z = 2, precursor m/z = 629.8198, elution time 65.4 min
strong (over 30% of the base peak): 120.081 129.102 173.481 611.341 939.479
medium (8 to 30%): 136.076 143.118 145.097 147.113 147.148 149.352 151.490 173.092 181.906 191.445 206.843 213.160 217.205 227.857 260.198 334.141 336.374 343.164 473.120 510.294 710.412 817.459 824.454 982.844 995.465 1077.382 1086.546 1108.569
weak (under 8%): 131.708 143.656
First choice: ATFDNVTSYLK
Estimated probability: 99%
Modifications: none
Elemental formula: C57H87N13O19
Calculated monoisotopic mass: 1257.6241 Da
Error: +0.7 ppm
Matched intensity: 47%
Bond coverage: 8 of 10
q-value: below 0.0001
Protein match: tRNA (guanine-N(7)-)-methyltransferase non-catalytic subunit WDR4 (WDR4, P57081)
Location: 363-373
Organism: Homo sapiens
Neutral mass: 1257.625 Da
Order not fixed by the main ion series: A1-T2, S8-Y9
Annotated peaks: 120.081 F immonium, 129.102 y1-H2O, 136.076 Y immonium, 145.097 a2, 147.113 y1, 173.092 b2, 260.198 y2, 510.294 y4, 611.341 y5, 710.412 y6, 824.454 y7, 939.479 y8, 1086.546 y9

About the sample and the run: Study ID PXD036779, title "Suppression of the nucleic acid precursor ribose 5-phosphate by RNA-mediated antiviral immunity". This sample is of Homo sapiens origin. The study asks how the antiviral kinase PKR changes host glucose metabolism, and proposes that it phosphorylates and inhibits ribose 5-phosphate isomerase A (RPIA). In this proteomics part, split-Venus-tagged RPIA was co-expressed in PKR-suppressed HEK293 cells with either wild-type PKR or kinase-dead PKR (K296R). Complexes were captured by GFP-Trap to map phosphorylated residues. Protein digestion was performed with trypsin. MS instrument: Orbitrap Fusion.